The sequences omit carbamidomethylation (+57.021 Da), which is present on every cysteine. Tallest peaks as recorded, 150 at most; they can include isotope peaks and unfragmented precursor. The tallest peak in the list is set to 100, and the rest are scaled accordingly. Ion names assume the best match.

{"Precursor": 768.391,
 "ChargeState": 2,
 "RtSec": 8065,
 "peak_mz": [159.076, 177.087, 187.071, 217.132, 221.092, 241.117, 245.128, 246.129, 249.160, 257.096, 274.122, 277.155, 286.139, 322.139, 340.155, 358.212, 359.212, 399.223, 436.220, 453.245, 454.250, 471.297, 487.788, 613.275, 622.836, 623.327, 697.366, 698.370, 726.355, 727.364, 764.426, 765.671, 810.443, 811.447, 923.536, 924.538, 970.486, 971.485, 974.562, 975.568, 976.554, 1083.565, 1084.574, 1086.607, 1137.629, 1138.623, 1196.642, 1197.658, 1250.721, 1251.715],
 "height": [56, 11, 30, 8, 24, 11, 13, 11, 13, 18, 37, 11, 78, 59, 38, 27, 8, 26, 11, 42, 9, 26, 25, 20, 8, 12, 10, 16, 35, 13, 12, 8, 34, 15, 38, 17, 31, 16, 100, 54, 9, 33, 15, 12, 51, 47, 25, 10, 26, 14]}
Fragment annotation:
y2 177.087
y3 340.155
y7 810.443
y8 923.536
b2 274.122
b6 613.275
b7 726.355
b9 970.486
b10 1083.565
b11 1196.642
y2-H2O 159.076
y3-H2O 322.139
a7 698.370
internal LPF 358.212
internal PGGQL 453.245
internal LPFL 471.297
internal LPF iso1 359.212
internal PGGQL iso1 454.250
b7 iso1 727.364
y7 iso1 811.447
y8 iso1 924.538
b9 iso1 971.485
b10 iso1 1084.574
Best candidate: LCPGGQLPFLLYGT
Confidence: 90%
Mods: only the fixed ones
Formula: C72H110N16O19S
Calculated mass: 1534.7854 Da
Cleavages seen: 7 of 13
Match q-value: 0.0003
Observed mass: 1534.767 Da
Specificity: one end was not made by the enzyme

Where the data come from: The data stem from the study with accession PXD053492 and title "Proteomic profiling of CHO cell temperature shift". Source species: Cricetulus griseus. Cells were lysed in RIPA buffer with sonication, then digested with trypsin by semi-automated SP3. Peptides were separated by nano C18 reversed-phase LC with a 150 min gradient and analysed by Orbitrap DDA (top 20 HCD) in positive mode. Recorded for this sample: strain: CHO-K1 (monoclonal antibody producing); material: cells; medium: SFM-II; treatment: temperature shift to 31 °C. Digestion was done with trypsin. For these measurements the instrument was Orbitrap Eclipse and fragmentation was done by HCD.